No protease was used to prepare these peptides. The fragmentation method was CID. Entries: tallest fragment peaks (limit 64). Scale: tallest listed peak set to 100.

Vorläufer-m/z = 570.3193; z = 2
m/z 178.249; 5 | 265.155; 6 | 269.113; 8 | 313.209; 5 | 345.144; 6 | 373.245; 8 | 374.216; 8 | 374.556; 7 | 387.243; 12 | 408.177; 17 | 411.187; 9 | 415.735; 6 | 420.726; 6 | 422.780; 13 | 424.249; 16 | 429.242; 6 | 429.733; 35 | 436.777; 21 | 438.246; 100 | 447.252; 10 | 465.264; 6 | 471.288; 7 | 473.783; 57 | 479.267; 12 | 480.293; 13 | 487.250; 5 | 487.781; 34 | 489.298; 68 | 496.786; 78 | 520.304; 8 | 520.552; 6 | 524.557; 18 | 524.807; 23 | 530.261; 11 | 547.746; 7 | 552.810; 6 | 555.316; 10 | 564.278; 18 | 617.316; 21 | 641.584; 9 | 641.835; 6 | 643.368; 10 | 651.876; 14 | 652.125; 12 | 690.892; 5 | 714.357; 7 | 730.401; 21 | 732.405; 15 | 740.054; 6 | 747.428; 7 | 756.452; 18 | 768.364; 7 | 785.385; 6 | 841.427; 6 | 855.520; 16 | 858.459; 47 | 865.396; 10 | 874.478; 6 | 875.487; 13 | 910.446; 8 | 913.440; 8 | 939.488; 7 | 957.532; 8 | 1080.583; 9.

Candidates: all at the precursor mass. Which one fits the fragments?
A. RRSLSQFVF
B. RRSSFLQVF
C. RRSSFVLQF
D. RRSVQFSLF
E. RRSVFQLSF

It is B, RRSSFLQVF.

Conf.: near certain
Ions assigned:
m/z 438.246: b(7)²⁺
m/z 858.459: b(7)-NH3
m/z 429.733: b(7)-NH3²⁺
m/z 487.781: b(8)²⁺
m/z 617.316: b(5)-NH3
m/z 730.401: b(6)-NH3
m/z 875.487: b(7)
m/z 479.267: b(8)-NH3²⁺
m/z 374.216: b(6)²⁺
m/z 957.532: b(8)-NH3
m/z 747.428: b(6)
m/z 429.242: b(7)-H2O²⁺
m/z 265.155: y(2)
m/z 313.209: b(2)